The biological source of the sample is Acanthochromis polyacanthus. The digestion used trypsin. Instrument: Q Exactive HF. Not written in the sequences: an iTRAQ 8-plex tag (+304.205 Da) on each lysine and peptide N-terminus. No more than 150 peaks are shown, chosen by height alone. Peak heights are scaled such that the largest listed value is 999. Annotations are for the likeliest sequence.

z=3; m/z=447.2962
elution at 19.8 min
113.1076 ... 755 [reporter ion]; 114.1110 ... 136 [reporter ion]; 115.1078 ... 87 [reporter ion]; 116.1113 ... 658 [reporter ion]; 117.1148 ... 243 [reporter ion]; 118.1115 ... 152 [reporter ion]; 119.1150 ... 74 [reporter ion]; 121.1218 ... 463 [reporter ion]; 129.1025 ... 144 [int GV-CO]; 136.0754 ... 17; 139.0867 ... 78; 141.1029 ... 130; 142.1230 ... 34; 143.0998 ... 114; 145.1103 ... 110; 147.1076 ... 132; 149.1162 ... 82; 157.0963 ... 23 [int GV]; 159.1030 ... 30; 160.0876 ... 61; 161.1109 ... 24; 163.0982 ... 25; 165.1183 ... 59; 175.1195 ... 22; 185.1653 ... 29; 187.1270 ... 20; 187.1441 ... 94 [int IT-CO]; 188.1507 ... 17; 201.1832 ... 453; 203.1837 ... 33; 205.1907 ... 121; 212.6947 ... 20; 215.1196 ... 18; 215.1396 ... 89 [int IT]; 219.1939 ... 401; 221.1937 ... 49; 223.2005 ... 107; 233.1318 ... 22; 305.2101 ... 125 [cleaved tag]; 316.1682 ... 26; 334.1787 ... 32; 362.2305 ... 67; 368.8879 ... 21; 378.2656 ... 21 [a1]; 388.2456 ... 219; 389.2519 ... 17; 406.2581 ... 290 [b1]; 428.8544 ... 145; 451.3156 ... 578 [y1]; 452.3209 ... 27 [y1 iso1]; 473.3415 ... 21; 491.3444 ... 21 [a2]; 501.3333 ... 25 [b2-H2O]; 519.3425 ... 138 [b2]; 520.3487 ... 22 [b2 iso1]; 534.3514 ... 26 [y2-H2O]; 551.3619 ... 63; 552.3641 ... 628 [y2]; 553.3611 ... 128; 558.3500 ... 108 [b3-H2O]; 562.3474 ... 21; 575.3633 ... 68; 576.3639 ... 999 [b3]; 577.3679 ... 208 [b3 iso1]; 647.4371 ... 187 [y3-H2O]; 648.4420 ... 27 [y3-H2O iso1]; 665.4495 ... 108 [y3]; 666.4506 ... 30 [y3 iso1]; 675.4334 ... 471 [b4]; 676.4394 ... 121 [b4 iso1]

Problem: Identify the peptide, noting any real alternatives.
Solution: TIGVITK
Match confidence: very strong, 99%

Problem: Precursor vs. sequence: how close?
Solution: Computed m/z 447.2971, giving -2.1 ppm error.

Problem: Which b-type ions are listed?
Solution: b1, b2, b3 and b4.

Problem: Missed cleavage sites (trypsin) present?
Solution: Zero.

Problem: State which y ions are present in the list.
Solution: y1, y2 and y3.